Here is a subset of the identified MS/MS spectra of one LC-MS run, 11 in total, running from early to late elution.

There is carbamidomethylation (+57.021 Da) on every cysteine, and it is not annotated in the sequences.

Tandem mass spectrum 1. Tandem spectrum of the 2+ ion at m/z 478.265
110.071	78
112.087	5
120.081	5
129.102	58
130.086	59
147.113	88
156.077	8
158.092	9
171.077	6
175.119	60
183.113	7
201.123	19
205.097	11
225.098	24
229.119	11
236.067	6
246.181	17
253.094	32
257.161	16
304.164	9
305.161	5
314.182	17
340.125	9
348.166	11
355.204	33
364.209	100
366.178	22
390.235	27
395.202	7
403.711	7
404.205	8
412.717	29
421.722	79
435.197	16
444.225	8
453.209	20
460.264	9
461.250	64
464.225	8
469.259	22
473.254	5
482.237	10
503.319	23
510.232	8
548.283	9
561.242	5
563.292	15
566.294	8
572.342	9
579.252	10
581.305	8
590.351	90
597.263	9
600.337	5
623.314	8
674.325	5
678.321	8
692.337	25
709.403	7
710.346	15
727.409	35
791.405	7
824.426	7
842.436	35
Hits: {"IDHSIGSVK": 0.99}
Matched peaks: 147.113 [y1 +K], 246.181 [y2 +V], 390.235 [y4 +GS], 503.319 [y5 +I], 590.351 [y6 +S], 727.409 [y7 +H], 364.209 [y7(2+)], 842.436 [y8 +D], 421.722 [y8(2+)], 229.119 [b2 +ID], 366.178 [b3 +H], 453.209 [b4 +S], 566.294 [b5 +I], 623.314 [b6 +G], 710.346 [b7 +S], 129.102 [y1-18], 130.086 [y1-17], 572.342 [y6-18], 709.403 [y7-18], 355.204 [y7-18(2+)], 824.426 [y8-18], 412.717 [y8-18(2+)], 348.166 [b3-18], 435.197 [b4-18], 548.283 [b5-18], 692.337 [b7-18], 791.405 [b8-18], 201.123 [a2], 469.259 [precursor-18(2+)], 225.098 [int. HS], 253.094 [int. DH], 340.125 [int. DHS], 395.202 [int. HSIG], 110.071 [Imm-H]

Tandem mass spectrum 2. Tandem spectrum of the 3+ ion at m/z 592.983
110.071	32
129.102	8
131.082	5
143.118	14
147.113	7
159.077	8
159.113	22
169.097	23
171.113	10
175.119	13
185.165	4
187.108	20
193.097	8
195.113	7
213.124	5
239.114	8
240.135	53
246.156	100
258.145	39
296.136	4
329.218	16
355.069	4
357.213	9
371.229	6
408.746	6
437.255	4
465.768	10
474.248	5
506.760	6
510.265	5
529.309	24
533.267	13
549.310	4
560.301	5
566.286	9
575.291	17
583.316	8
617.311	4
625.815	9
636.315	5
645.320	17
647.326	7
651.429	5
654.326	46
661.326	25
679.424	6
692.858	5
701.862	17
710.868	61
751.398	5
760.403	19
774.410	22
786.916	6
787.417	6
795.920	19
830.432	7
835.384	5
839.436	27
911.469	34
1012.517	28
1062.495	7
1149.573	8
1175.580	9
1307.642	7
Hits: {"VSAVLGTHTHIQTADAR": 0.99}
Matched peaks: 175.119 [y1 +R], 246.156 [y2 +A], 533.267 [y5 +TAD], 661.326 [y6 +Q], 774.410 [y7 +I], 911.469 [y8 +H], 1012.517 [y9 +T], 506.760 [y9(2+)], 1149.573 [y10 +H], 575.291 [y10(2+)], 625.815 [y11(2+) +T], 1307.642 [y12 +G], 654.326 [y12(2+)], 710.868 [y13(2+) +L], 760.403 [y14(2+) +V], 795.920 [y15(2+) +A], 839.436 [y16(2+) +S], 187.108 [b2 +VS], 258.145 [b3 +A], 357.213 [b4 +V], 566.286 [y10-18(2+)], 645.320 [y12-18(2+)], 701.862 [y13-18(2+)], 751.398 [y14-18(2+)], 786.916 [y15-18(2+)], 830.432 [y16-18(2+)], 169.097 [b2-18], 240.135 [b3-18], 159.113 [a2], 329.218 [a4], 131.082 [int. SA-28], 143.118 [int. AV-28], 159.077 [int. SA], 171.113 [int. AV], 239.114 [int. TH], 296.136 [int. GTH], 371.229 [int. SAVL], 110.071 [Imm-H], 787.417 [y15-18(2+) isotope]

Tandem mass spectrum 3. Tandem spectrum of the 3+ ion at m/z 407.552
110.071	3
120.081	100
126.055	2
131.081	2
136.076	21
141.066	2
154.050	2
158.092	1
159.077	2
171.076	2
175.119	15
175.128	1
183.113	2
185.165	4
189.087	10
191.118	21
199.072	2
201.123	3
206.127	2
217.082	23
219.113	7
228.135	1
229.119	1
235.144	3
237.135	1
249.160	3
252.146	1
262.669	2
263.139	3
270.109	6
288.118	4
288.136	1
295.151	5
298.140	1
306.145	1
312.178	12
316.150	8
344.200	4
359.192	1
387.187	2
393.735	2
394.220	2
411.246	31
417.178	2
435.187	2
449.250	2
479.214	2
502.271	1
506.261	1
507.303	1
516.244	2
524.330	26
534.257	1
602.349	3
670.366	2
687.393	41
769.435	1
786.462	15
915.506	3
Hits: {"FASEVYIVHR": 0.99}
Matched peaks: 175.119 [y1 +R], 312.178 [y2 +H], 411.246 [y3 +V], 206.127 [y3(2+)], 524.330 [y4 +I], 262.669 [y4(2+)], 687.393 [y5 +Y], 344.200 [y5(2+)], 786.462 [y6 +V], 393.735 [y6(2+)], 915.506 [y7 +E], 219.113 [b2 +FA], 306.145 [b3 +S], 435.187 [b4 +E], 534.257 [b5 +V], 158.092 [y1-17], 295.151 [y2-17], 394.220 [y3-17], 507.303 [y4-17], 670.366 [y5-17], 769.435 [y6-17], 449.250 [y7-18(2+)], 288.136 [b3-18], 417.178 [b4-18], 516.244 [b5-18], 191.118 [a2], 506.261 [a5], 131.081 [int. AS-28], 141.066 [int. AS-18], 159.077 [int. AS], 189.087 [int. SE-28], 199.072 [int. SE-18], 201.123 [int. EV-28], 217.082 [int. SE], 229.119 [int. EV], 235.144 [int. VY-28], 237.135 [int. VH], 263.139 [int. VY], 270.109 [int. ASE-18], 288.118 [int. ASE], 298.140 [int. SEV-18], 316.150 [int. SEV], 387.187 [int. ASEV], 479.214 [int. SEVY], 110.071 [Imm-H], 120.081 [Imm-F], 136.076 [Imm-Y]

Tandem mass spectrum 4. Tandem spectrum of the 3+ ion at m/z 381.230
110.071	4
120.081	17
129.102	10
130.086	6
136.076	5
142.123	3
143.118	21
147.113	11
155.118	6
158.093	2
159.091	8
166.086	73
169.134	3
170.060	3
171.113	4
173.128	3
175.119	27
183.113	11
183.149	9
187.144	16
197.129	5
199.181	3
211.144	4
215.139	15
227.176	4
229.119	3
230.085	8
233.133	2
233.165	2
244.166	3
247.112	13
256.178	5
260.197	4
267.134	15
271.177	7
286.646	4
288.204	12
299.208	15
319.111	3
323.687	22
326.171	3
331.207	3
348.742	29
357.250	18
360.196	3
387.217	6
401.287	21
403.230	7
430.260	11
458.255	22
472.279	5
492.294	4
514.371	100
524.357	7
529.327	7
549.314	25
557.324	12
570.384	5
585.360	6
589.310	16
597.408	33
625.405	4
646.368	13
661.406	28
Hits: {"RVMAVLDPIK": 0.90}
Matched peaks: 147.113 [y1 +K], 260.197 [y2 +I], 357.250 [y3 +P], 472.279 [y4 +D], 585.360 [y5 +L], 256.178 [b2 +RV], 387.217 [b3 +M], 458.255 [b4 +A], 557.324 [b5 +V], 129.102 [y1-18], 130.086 [y1-17], 120.081 [b2-17(2+)], 430.260 [a4], 529.327 [a5]

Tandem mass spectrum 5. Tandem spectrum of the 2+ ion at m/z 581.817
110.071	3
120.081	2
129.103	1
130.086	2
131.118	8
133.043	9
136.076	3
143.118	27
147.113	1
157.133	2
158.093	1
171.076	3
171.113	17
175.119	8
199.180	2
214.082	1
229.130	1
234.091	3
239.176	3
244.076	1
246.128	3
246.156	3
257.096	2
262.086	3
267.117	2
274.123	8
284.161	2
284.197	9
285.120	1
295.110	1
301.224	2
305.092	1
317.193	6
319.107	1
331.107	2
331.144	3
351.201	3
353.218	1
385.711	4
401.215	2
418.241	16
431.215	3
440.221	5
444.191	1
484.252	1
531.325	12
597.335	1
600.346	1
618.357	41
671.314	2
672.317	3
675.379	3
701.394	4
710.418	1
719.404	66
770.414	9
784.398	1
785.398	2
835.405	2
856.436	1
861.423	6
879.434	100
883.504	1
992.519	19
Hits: {"GLICTSLTAAR": 0.99}
Matched peaks: 175.119 [y1 +R], 246.156 [y2 +A], 317.193 [y3 +A], 418.241 [y4 +T], 531.325 [y5 +L], 618.357 [y6 +S], 719.404 [y7 +T], 879.434 [y8 +C], 440.221 [y8(2+)], 992.519 [y9 +I], 171.113 [b2 +GL], 284.197 [b3 +I], 158.093 [y1-17], 229.130 [y2-17], 401.215 [y4-17], 600.346 [y6-18], 701.394 [y7-18], 351.201 [y7-18(2+)], 861.423 [y8-18], 431.215 [y8-18(2+)], 143.118 [a2], 234.091 [int. CT-28], 244.076 [int. CT-18], 246.128 [int. IC-28], 262.086 [int. CT], 274.123 [int. IC], 133.043 [Imm-C(cam)]

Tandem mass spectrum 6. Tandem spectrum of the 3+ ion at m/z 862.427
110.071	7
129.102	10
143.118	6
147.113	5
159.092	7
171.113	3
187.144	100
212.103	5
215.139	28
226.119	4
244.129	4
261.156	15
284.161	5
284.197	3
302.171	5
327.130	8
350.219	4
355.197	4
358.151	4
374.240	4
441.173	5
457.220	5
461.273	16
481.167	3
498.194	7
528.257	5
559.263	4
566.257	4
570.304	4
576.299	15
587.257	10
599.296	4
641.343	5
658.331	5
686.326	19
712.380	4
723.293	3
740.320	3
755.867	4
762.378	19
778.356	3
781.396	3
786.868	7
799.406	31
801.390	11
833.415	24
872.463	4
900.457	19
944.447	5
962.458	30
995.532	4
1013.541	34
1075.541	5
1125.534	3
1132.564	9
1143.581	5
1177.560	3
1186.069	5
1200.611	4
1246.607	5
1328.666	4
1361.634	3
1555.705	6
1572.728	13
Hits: {"TLSAAGYHVIPNDNGLEAWDSLNK": 0.99}
Matched peaks: 147.113 [y1 +K], 261.156 [y2 +N], 374.240 [y3 +L], 461.273 [y4 +S], 576.299 [y5 +D], 762.378 [y6 +W], 833.415 [y7 +A], 962.458 [y8 +E], 1075.541 [y9 +L], 1132.564 [y10 +G], 1246.607 [y11 +N], 1361.634 [y12 +D], 1572.728 [y14 +PN], 786.868 [y14(2+)], 1186.069 [y22(2+)], 215.139 [b2 +TL], 302.171 [b3 +S], 801.390 [b8], 900.457 [b9 +V], 1013.541 [b10 +I], 755.867 [b15(2+)], 129.102 [y1-18], 244.129 [y2-17], 944.447 [y8-18], 1555.705 [y14-17], 778.356 [y14-17(2+)], 1177.560 [y22-17(2+)], 284.161 [b3-18], 355.197 [b4-18], 995.532 [b10-18], 187.144 [a2], 872.463 [a9], 143.118 [int. GL-28], 171.113 [int. GL], 212.103 [int. PN], 327.130 [int. PND], 350.219 [int. HVI], 358.151 [int. GYH], 441.173 [int. PNDN], 457.220 [int. GYHV], 498.194 [int. PNDNG], 110.071 [Imm-H], 159.092 [Imm-W]

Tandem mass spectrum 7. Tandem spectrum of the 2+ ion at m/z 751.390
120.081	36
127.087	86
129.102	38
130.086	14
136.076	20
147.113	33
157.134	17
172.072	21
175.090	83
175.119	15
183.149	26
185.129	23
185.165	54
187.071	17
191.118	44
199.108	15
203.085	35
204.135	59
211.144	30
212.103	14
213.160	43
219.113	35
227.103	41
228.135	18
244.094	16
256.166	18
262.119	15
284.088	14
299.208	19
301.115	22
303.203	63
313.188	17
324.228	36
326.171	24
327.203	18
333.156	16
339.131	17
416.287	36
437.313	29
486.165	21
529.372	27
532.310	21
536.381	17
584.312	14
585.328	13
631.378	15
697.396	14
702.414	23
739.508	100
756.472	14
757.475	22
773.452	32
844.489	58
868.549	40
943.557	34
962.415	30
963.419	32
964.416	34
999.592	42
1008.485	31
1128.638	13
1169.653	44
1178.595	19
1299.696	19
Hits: {"AMGNEMEPILIVGK": 0.99}
Matched peaks: 147.113 [y1 +K], 204.135 [y2 +G], 303.203 [y3 +V], 416.287 [y4 +I], 529.372 [y5 +L], 739.508 [y7 +PI], 868.549 [y8 +E], 999.592 [y9 +M], 1128.638 [y10 +E], 1299.696 [y12 +GN], 203.085 [b2 +AM], 129.102 [y1-18], 130.086 [y1-17], 486.165 [b5-17], 175.090 [a2], 301.115 [int. GNE], 324.228 [int. PIL], 437.313 [int. PILI], 536.381 [int. PILIV]

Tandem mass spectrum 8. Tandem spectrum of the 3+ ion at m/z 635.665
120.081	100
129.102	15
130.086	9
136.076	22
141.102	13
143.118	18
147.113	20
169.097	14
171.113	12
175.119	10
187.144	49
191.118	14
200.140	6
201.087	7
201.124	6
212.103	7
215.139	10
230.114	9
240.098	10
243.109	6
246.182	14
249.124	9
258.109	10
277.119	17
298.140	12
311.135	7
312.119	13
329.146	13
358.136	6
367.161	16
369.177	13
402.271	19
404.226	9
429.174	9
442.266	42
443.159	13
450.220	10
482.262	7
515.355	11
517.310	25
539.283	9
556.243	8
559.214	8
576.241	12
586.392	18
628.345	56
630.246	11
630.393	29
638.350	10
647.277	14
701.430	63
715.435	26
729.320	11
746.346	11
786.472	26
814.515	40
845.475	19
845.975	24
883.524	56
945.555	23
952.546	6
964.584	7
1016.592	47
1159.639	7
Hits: {"AFDNQAVFEPAEAIGVVK": 0.99}
Matched peaks: 147.113 [y1 +K], 246.182 [y2 +V], 402.271 [y4 +GV], 515.355 [y5 +I], 586.392 [y6 +A], 715.435 [y7 +E], 786.472 [y8 +A], 883.524 [y9 +P], 442.266 [y9(2+)], 1159.639 [y11 +FE], 576.241 [b5], 647.277 [b6 +A], 746.346 [b7 +V], 129.102 [y1-18], 130.086 [y1-17], 559.214 [b5-17], 630.246 [b6-17], 729.320 [b7-17], 191.118 [a2], 298.140 [int. EPA], 358.136 [int. DNQ], 369.177 [int. PAEA], 429.174 [int. DNQA], 482.262 [int. PAEAI], 539.283 [int. PAEAIG], 120.081 [Imm-F]

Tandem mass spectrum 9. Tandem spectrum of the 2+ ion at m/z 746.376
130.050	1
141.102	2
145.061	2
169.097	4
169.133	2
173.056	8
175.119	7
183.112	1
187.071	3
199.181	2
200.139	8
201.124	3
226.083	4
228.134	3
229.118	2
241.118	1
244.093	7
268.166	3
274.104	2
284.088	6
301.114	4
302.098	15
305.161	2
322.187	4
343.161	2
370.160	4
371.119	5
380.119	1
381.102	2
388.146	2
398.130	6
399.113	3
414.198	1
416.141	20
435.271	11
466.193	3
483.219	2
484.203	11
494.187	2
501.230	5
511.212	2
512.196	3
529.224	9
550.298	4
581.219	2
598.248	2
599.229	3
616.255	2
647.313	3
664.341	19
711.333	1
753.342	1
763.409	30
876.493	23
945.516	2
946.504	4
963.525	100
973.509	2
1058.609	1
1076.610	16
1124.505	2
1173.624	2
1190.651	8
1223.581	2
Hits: {"DGENISLVNDLFR": 0.99}
Matched peaks: 175.119 [y1 +R], 322.187 [y2 +F], 435.271 [y3 +L], 550.298 [y4 +D], 664.341 [y5 +N], 763.409 [y6 +V], 876.493 [y7 +L], 963.525 [y8 +S], 1076.610 [y9 +I], 1190.651 [y10 +N], 173.056 [b2 +DG], 302.098 [b3 +E], 416.141 [b4 +N], 529.224 [b5 +I], 616.255 [b6 +S], 305.161 [y2-17], 647.313 [y5-17], 945.516 [y8-18], 946.504 [y8-17], 1173.624 [y10-17], 284.088 [b3-18], 398.130 [b4-18], 399.113 [b4-17], 511.212 [b5-18], 512.196 [b5-17], 598.248 [b6-18], 599.229 [b6-17], 711.333 [b7-18], 145.061 [a2], 274.104 [a3], 388.146 [a4], 501.230 [a5], 183.112 [int. IS-18], 187.071 [int. GE], 200.139 [int. NI-28], 201.124 [int. IS], 226.083 [int. EN-18], 228.134 [int. NI], 229.118 [int. DL], 244.093 [int. EN], 301.114 [int. GEN], 343.161 [int. NDL], 414.198 [int. GENI]

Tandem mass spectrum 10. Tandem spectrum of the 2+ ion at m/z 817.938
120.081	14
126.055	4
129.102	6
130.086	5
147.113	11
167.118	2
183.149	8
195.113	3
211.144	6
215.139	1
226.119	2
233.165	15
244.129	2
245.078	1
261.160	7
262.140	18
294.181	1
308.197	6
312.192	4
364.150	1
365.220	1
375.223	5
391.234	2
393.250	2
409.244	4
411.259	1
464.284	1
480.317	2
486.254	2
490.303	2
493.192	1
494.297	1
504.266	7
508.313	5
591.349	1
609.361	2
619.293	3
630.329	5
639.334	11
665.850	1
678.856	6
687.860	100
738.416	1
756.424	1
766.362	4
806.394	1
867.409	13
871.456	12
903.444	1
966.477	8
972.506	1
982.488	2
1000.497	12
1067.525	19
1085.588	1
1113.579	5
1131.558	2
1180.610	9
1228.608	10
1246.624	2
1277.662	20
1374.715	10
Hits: {"FLPPLTVTFDEIDK": 0.99}
Matched peaks: 147.113 [y1 +K], 262.140 [y2 +D], 375.223 [y3 +I], 504.266 [y4 +E], 619.293 [y5 +D], 766.362 [y6 +F], 867.409 [y7 +T], 966.477 [y8 +V], 1067.525 [y9 +T], 1180.610 [y10 +L], 1277.662 [y11 +P], 639.334 [y11(2+)], 1374.715 [y12 +P], 687.860 [y12(2+)], 261.160 [b2 +FL], 129.102 [y1-18], 130.086 [y1-17], 244.129 [y2-18], 486.254 [y4-18], 630.329 [y11-18(2+)], 678.856 [y12-18(2+)], 233.165 [a2], 167.118 [int. PP-28], 183.149 [int. LP-28], 195.113 [int. PP], 211.144 [int. LP], 215.139 [int. LT], 245.078 [int. DE], 294.181 [int. PLT-18], 308.197 [int. LPP], 312.192 [int. PLT], 364.150 [int. TFD], 409.244 [int. PPLT], 411.259 [int. PLTV], 493.192 [int. TFDE], 508.313 [int. PPLTV], 609.361 [int. PPLTVT], 120.081 [Imm-F]

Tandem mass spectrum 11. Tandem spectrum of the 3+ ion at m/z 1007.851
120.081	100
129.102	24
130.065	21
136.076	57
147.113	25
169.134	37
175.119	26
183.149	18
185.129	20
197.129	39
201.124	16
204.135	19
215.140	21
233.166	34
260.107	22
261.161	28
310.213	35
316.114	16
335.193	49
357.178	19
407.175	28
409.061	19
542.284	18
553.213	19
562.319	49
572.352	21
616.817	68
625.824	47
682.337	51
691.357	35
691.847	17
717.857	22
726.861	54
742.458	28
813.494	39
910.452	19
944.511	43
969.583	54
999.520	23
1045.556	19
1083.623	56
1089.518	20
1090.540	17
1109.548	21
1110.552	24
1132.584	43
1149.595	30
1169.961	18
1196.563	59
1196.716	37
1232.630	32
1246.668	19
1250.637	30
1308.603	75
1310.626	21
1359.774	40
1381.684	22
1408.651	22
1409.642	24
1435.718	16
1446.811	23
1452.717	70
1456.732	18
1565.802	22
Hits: {"EDIALLASHQATMAIFLSTGM[Oxidation]LENLSTK": 0.85}
Matched peaks: 147.113 [y1 +K], 335.193 [y3 +ST], 562.319 [y5 +NL], 691.357 [y6 +E], 1109.548 [y10], 1456.732 [y13 +FLS], 542.284 [b5], 1149.595 [b11], 1250.637 [b12 +T], 625.824 [b12(2+)], 1381.684 [b13 +M], 1452.717 [b14 +A], 726.861 [b14(2+)], 1565.802 [b15 +I], 129.102 [y1-18], 944.511 [y9-64], 1045.556 [y10-64], 1132.584 [y11-64], 1232.630 [b12-18], 616.817 [b12-18(2+)], 682.337 [b13-18(2+)], 717.857 [b14-18(2+)], 185.129 [int. IA], 201.124 [int. LS], 233.166 [int. IF-28], 261.161 [int. IF], 357.178 [int. LEN], 120.081 [Imm-F], 1110.552 [y10 isotope]

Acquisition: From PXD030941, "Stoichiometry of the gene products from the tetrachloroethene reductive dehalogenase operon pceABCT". Origin (species): Dehalobacter restrictus. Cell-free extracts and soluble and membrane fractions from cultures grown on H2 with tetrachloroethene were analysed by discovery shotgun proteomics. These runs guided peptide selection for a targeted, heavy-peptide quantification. The peptides result from digestion with trypsin. The peptide ions were fragmented by HCD; the mass spectrometer was Orbitrap Exploris 480.